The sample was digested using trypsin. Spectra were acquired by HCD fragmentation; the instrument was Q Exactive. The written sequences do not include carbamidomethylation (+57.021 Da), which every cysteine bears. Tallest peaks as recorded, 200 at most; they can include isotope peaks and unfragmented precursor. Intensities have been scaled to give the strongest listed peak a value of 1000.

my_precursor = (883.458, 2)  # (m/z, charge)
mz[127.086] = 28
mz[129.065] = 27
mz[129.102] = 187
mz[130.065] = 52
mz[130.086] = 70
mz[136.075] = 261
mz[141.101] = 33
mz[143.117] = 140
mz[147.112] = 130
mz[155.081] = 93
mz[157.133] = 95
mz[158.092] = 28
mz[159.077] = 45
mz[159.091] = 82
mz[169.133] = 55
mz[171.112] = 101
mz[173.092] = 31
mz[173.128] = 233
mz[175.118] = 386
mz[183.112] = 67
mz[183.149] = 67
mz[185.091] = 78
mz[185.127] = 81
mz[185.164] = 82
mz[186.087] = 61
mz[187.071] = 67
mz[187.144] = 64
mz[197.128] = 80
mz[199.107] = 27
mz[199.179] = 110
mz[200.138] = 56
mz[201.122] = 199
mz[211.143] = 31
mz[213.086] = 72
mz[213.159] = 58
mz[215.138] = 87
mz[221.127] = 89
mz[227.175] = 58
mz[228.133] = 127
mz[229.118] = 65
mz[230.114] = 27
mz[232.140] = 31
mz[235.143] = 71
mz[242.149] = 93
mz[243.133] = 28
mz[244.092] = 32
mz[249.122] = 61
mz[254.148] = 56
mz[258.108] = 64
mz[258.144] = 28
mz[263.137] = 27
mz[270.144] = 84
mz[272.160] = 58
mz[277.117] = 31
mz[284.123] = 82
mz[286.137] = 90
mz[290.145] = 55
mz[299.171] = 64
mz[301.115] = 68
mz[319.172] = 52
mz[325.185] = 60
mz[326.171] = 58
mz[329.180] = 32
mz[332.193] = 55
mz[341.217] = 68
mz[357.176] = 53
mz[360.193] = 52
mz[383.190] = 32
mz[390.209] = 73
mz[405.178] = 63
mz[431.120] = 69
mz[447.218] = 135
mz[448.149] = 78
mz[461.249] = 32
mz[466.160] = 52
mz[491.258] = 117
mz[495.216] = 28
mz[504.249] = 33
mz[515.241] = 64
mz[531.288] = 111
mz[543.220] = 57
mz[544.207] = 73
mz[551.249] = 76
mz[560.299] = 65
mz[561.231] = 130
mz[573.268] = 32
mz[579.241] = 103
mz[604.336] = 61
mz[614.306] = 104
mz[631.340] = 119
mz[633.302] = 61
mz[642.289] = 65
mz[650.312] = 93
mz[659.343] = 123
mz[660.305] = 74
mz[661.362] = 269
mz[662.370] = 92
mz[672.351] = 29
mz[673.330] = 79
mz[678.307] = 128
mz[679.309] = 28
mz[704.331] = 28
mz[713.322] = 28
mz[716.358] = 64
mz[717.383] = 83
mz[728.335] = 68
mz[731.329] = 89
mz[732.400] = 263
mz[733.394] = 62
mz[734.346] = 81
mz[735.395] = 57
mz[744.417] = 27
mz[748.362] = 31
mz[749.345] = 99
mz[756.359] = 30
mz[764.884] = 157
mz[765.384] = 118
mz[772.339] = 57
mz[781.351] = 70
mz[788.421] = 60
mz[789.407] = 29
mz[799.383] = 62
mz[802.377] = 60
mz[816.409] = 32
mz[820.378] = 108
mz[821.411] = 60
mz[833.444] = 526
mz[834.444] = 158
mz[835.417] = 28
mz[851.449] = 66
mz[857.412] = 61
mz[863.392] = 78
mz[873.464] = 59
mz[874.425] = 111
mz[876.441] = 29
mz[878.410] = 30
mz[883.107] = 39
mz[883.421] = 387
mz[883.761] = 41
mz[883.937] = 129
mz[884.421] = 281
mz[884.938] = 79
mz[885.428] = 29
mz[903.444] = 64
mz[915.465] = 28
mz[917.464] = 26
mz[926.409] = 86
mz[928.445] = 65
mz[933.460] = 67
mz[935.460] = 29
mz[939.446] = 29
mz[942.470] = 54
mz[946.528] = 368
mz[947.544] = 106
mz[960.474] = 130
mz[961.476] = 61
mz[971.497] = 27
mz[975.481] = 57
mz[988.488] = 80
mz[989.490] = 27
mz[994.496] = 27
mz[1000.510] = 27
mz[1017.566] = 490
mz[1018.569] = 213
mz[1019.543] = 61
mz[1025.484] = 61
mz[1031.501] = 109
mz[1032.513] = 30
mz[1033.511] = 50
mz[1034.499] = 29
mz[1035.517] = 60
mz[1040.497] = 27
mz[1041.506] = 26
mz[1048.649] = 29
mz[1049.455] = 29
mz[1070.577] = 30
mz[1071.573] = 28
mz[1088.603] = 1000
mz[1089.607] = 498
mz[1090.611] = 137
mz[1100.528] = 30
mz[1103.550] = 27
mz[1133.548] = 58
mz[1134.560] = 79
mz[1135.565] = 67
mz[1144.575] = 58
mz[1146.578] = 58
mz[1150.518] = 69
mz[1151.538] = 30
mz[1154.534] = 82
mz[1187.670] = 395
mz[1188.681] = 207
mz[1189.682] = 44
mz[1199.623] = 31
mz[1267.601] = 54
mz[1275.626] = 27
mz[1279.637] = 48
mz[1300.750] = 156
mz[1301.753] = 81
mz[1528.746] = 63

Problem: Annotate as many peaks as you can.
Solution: 175.12 y1 | 232.14 y2 | 319.17 y3 | 390.21 y4 | 491.26 y5 | 604.34 y6 | 661.36 y7 | 732.40 y8 | 833.44 y9 | 946.53 y10 | 1017.57 y11 | 1088.60 y12 | 1187.67 y13 | 1300.75 y14 | 466.16 b5 | 579.24 b6 | 678.31 b7 | 749.35 b8 | 820.38 b9 | 933.46 b10 | 1034.50 b11 | 158.09 y1-NH3 | 816.41 y9-NH3 | 1070.58 y12-H2O | 301.12 b4-H2O | 448.15 b5-H2O | 515.24 b6-CH4SO | 561.23 b6-H2O | 660.31 b7-H2O | 731.33 b8-H2O | 802.38 b9-H2O | 915.47 b10-H2O | 1144.58 b13-H2O | 551.25 a6 | 650.31 a7 | 129.07 int AG | 143.12 int VA-CO | 155.08 int TA-H2O | 157.13 int AL-CO | 159.08 int AS | 171.11 int VA | 173.09 int TA | 185.13 int AL | 185.16 int LV-CO | 187.14 int LT-CO | 197.13 int LT-H2O | 213.16 int LV | 215.14 int LT | 230.11 int TAG | 242.15 int VAA | 254.15 int GLT-H2O | 272.16 int GLT | 360.19 int M[+15.9949]LV | 405.18 int GSM[+15.9949]L | 662.37 y7 isotope | 679.31 b7 isotope | 834.44 y9 isotope | 1018.57 y11 isotope | 1071.57 y12-H2O isotope | 1089.61 y12 isotope | 1090.61 y12 2nd isotope | 1188.68 y13 isotope | 1189.68 y13 2nd isotope | 1301.75 y14 isotope

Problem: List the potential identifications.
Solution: SSGSM[+15.9949]LVAALTAGLTASGR
P(correct): 99%
Other candidates: none

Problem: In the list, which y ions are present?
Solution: y1, y2, y3, y4, y5, y6, y7, y8, y9, y10, y11, y12, y13 and y14.